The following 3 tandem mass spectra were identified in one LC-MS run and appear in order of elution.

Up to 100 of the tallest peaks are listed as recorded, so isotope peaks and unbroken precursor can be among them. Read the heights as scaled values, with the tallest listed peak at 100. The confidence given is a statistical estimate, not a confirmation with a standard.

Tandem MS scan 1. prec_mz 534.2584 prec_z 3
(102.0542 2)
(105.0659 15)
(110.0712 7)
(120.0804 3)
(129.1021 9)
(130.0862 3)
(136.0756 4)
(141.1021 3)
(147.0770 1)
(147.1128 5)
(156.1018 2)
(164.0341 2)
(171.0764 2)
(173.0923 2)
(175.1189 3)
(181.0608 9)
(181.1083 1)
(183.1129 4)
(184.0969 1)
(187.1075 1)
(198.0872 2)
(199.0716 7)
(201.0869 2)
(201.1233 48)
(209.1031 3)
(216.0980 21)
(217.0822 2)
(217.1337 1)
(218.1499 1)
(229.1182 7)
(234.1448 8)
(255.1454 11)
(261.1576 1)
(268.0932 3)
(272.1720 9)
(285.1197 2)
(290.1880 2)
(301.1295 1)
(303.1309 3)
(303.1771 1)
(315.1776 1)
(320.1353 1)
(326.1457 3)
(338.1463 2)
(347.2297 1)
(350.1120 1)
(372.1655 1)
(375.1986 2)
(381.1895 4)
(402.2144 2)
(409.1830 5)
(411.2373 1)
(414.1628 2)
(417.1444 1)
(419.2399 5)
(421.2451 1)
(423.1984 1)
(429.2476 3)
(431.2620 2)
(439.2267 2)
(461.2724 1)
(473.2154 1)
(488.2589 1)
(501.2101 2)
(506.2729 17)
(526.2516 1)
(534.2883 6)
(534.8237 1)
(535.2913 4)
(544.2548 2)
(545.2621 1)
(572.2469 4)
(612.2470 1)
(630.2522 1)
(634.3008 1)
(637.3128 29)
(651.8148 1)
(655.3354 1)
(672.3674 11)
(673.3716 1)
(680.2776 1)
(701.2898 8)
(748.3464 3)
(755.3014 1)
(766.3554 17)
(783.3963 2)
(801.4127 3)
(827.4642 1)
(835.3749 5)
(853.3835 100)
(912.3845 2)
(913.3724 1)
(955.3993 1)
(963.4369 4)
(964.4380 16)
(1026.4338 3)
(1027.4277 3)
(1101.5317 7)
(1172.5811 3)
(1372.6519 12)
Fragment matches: y1 +K (147.1128), y2 +S (234.1448), y3 +I (347.2297), y4 +N (461.2724), y6 +PN (672.3674), y7 +E (801.4127), y9 +HY (1101.5317), y12 +AEA (1372.6519), b2 +DL (229.1182), y1-18 (129.1021), y1-17 (130.0862), y6-17 (655.3354), y7-18 (783.3963), a2 (201.1233), internal-EAH-18 (320.1353), internal-PNN (326.1457), internal-EAH (338.1463), internal-AHY (372.1655), internal-AEAH (409.1830), internal-PNNI (439.2267), internal-EAHY (501.2101), imm(E) (102.0542), imm(H) (110.0712), imm(Y) (136.0756), y6 isotope (673.3716)
Sequence: DLAEAHYEPNNISK
How sure: very strong, 99%
Protein: Dynein light chain (g.48835, A0A1B6G102) | Location: 99-112
Likely interfering peptide: SQSEMSFPR (2+), giving y1 (175.1189), b2 (216.0980), y2 (272.1720), b3 (303.1309), y3 (419.2399), y4 (506.2729), y5 (637.3128), y6 (766.3554), y7 (853.3835)

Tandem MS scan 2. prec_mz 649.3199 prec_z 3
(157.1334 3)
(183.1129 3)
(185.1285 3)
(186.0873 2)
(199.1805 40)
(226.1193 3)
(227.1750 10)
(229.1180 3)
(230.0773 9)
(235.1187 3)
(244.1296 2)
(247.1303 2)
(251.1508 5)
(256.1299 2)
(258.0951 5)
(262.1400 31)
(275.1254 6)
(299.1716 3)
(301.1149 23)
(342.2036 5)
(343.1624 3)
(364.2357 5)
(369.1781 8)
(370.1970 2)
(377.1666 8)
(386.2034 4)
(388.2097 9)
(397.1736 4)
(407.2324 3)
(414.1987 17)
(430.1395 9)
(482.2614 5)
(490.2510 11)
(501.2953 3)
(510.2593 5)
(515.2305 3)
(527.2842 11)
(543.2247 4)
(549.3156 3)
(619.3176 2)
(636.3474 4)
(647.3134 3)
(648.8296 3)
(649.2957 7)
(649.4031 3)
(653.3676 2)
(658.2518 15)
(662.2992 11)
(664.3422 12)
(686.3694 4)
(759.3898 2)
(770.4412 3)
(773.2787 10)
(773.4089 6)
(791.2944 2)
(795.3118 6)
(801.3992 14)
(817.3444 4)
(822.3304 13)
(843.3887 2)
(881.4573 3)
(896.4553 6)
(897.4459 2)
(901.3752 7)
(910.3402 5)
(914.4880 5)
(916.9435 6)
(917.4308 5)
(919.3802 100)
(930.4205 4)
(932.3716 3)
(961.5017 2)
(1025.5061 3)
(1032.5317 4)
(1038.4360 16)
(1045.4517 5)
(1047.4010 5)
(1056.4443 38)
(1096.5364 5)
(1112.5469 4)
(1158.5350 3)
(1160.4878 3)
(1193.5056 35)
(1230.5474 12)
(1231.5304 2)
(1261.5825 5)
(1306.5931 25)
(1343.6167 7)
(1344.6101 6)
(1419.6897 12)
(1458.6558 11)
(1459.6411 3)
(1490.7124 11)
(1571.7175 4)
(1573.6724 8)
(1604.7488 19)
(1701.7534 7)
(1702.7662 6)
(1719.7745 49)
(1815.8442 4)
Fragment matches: y2 +DK (262.1400), y3 +D (377.1666), y4 +I (490.2510), y6 +GD (662.2992), y7 +C(cam) (822.3304), y8 +P (919.3802), y9 +H (1056.4443), y10 +H (1193.5056), y11 +L (1306.5931), y12 +I (1419.6897), y13 +A (1490.7124), y14 +N (1604.7488), y15 +D (1719.7745), y16^2 +L (916.9435), b2 +LL (227.1750), b3 +D (342.2036), b5 +NA (527.2842), y2-18 (244.1296), y8-18 (901.3752), y9-18 (1038.4360), y15-18 (1701.7534), y16-17 (1815.8442), b5-17 (510.2593), a2 (199.1805), internal-AI-28 (157.1334), internal-AI (185.1285), internal-NA (186.0873), internal-LD (229.1180), internal-DN (230.0773), internal-HP (235.1187), internal-HH-28 (247.1303), internal-LH (251.1508), internal-HH (275.1254), internal-NAI (299.1716), internal-DNA (301.1149), internal-LDN (343.1624), internal-ILH (364.2357), internal-LHH (388.2097), internal-LDNA (414.1987), internal-PC(cam)GD (430.1395), internal-ILHH (501.2953), internal-PC(cam)GDI (543.2247), internal-PC(cam)GDID (658.2518), y15-18 isotope (1702.7662)
Sequence: LLDNAILHHPC(cam)GDIDDK
How sure: very strong, 99%
Protein: Uncharacterized protein (g.23314, A0A1B6GYN9) | Location: 83-99
Likely interfering peptide: TTAENEFVM(ox)LK (2+), giving y3 (407.2324), y5 (653.3676), y7 (896.4553), y9 (1096.5364)

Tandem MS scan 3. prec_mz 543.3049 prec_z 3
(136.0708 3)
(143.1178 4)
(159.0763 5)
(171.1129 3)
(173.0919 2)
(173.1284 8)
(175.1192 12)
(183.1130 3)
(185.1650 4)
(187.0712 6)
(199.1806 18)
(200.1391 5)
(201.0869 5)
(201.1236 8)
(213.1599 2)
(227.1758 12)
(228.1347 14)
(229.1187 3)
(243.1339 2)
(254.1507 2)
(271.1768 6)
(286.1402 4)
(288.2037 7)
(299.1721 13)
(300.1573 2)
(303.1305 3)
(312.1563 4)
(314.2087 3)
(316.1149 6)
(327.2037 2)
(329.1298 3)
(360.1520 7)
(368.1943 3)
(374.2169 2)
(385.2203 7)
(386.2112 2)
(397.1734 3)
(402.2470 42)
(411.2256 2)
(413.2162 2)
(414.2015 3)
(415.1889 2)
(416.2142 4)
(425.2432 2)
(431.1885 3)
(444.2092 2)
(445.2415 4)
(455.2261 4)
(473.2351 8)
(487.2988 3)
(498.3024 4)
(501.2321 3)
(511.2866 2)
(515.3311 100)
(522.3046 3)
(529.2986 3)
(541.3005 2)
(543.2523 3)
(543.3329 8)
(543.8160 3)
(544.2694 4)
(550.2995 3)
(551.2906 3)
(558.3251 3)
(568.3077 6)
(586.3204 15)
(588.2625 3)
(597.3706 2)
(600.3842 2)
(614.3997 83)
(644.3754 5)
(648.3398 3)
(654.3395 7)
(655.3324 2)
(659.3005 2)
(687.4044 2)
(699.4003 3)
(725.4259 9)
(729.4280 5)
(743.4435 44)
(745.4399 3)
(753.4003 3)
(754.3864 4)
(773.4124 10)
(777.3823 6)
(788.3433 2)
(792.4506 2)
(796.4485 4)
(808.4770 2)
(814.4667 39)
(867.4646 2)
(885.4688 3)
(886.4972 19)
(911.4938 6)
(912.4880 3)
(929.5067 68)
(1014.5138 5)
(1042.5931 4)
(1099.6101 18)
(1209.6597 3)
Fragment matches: y1 +R (175.1192), y2 +L (288.2037), y3 +N (402.2470), y4 +I (515.3311), y5 +V (614.3997), y6 +E (743.4435), y8 +DA (929.5067), y9 +I (1042.5931), y10 +G (1099.6101), b2 +IL (227.1758), b3 +S (314.2087), b5 +SQ (529.2986), b6 +G (586.3204), b7 +I (699.4003), b9 +DA (885.4688), b10 +E (1014.5138), y2-17 (271.1768), y3-17 (385.2203), y4-17 (498.3024), y5-17 (597.3706), y6-18 (725.4259), y8-18 (911.4938), y10-18^2 (541.3005), b5-18 (511.2866), b6-18 (568.3077), b9-18 (867.4646), a2 (199.1806), a6 (558.3251), internal-GI-28 (143.1178), internal-DA-28 (159.0763), internal-GI (171.1129), internal-AE-28 (173.0919), internal-LS-28 (173.1284), internal-LS-18 (183.1130), internal-VI-28 (185.1650), internal-DA (187.0712), internal-IN-28 (200.1391), internal-AE (201.0869), internal-LS (201.1236), internal-VI (213.1599), internal-IN (228.1347), internal-ID (229.1187), internal-GID (286.1402), internal-QGI (299.1721), internal-IDA (300.1573), internal-SSQ (303.1305), internal-DAE (316.1149), internal-VIN (327.2037), internal-SSQG (360.1520), internal-QGID (414.2015), internal-LSSQ (416.2142)
Sequence: ILSSQGIDAEVINLR
How sure: very strong, 99%
Protein: Pyruvate dehydrogenase E1 component subunit beta (g.38654, A0A1B6F652) | Location: 246-260

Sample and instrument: Protease used: trypsin. These spectra were measured on Orbitrap Fusion Lumos.